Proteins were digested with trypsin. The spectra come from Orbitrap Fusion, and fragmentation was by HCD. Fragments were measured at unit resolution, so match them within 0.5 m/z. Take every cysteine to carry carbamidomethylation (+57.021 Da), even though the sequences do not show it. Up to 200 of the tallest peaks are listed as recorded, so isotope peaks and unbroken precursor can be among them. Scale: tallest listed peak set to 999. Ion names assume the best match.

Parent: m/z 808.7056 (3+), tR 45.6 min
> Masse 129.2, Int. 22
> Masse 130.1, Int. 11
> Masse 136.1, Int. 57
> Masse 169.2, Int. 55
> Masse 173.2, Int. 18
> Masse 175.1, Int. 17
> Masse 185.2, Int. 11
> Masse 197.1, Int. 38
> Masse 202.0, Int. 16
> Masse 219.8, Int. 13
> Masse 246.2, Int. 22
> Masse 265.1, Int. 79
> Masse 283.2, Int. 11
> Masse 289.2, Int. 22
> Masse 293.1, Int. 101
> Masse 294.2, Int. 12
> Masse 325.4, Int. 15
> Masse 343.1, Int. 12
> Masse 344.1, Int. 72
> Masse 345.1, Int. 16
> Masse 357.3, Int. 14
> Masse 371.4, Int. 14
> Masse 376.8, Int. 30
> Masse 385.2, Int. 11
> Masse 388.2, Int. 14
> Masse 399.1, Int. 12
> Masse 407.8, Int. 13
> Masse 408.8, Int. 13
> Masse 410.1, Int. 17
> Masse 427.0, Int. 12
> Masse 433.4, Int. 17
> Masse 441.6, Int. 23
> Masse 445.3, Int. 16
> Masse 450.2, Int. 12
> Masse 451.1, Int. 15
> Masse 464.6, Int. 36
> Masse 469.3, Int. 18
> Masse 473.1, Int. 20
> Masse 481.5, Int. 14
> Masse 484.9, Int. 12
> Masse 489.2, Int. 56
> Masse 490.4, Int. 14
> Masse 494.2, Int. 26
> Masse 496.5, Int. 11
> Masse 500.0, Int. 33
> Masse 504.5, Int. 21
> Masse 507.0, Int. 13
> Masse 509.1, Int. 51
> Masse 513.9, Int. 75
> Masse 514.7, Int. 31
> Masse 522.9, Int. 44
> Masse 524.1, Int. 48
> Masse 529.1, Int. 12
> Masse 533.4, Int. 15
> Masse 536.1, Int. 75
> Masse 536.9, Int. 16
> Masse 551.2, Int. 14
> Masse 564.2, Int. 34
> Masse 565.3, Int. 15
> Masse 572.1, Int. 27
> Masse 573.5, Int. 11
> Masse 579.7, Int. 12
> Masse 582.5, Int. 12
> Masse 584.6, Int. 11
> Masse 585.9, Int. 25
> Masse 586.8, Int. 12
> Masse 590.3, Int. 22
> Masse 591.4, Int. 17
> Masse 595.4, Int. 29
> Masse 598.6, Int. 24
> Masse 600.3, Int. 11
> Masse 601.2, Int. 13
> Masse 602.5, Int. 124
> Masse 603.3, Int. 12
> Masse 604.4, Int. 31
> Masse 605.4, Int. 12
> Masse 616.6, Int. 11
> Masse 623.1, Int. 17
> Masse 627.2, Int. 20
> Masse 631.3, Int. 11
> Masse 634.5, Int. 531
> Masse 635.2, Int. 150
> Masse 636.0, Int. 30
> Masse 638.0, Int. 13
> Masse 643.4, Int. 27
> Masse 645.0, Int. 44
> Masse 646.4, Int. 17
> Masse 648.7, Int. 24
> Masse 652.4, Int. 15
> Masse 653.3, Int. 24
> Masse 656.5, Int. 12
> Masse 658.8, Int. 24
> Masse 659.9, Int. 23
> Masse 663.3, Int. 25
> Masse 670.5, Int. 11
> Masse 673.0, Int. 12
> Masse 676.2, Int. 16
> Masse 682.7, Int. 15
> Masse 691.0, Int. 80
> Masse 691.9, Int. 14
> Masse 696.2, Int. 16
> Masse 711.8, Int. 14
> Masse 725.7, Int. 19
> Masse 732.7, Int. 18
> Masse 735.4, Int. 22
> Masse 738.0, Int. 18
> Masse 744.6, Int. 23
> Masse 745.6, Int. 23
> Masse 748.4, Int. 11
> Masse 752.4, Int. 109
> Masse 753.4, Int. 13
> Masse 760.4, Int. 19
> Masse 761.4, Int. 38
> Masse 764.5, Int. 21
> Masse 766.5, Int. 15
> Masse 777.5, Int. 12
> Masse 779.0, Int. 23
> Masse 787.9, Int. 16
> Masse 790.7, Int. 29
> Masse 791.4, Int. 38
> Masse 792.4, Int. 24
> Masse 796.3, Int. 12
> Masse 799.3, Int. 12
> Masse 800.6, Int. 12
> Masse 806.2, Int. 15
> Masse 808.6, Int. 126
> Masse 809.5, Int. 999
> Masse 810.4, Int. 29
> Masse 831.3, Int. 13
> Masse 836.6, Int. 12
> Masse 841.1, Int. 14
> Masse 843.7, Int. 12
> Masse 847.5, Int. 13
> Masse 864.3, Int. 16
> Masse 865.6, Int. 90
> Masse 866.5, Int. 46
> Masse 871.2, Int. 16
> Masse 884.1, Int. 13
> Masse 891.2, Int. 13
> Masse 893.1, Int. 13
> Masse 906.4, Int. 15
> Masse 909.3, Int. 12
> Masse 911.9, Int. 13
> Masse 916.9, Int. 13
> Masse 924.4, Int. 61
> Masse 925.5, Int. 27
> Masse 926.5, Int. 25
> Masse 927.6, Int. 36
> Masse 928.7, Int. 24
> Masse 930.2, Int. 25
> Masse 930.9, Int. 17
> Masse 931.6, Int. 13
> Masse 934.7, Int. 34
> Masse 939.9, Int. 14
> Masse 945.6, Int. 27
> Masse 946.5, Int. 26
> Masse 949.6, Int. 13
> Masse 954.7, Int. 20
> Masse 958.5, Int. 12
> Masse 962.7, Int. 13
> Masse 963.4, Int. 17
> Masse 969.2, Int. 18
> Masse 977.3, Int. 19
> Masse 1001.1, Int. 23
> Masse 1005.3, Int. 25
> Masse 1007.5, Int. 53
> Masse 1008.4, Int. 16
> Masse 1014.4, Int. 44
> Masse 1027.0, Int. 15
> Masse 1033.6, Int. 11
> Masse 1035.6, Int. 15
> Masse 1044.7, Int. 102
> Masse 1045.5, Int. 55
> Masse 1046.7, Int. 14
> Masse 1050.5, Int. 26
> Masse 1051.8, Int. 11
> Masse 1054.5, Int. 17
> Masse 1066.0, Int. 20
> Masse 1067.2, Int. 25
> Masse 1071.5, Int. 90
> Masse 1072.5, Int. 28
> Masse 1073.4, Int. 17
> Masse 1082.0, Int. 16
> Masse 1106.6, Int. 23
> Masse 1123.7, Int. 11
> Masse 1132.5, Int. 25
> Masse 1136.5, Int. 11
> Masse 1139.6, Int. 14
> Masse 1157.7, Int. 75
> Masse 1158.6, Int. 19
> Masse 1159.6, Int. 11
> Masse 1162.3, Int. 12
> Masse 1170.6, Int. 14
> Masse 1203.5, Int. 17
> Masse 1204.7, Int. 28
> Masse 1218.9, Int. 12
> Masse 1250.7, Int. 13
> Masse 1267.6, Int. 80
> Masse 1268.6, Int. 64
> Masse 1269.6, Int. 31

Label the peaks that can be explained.
y1 +R at 175.1 | y2 +N at 289.2 | y4 +TV at 489.2 | y5 +D at 604.4 | y7 +CC at 924.4 | y8 +M[Oxidation] at 1071.5 | y9 +V at 1170.6 | y10 +P at 1267.6 | y10²⁺ at 634.5 | y11²⁺ +I at 691.0 | b2 +YE at 293.1 | b5 +PKQ at 646.4 | b6 +D at 761.4 | b9 +PSV at 1044.7 | b9²⁺ at 522.9 | b10 +I at 1157.7 | a2 at 265.1 | imm. Y at 136.1 | y4 M+1 at 490.4 | y5 M+1 at 605.4 | y7 M+1 at 925.5 | y8 M+1 at 1072.5 | b10 M+1 at 1158.6 | y10 M+1 at 1268.6

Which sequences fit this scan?
- YEPKQDPSVIPVM[Oxidation]CCDTVNR (0.99)

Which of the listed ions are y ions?
y1, y2, y4, y5, y7, y8, y9, y10 and y11.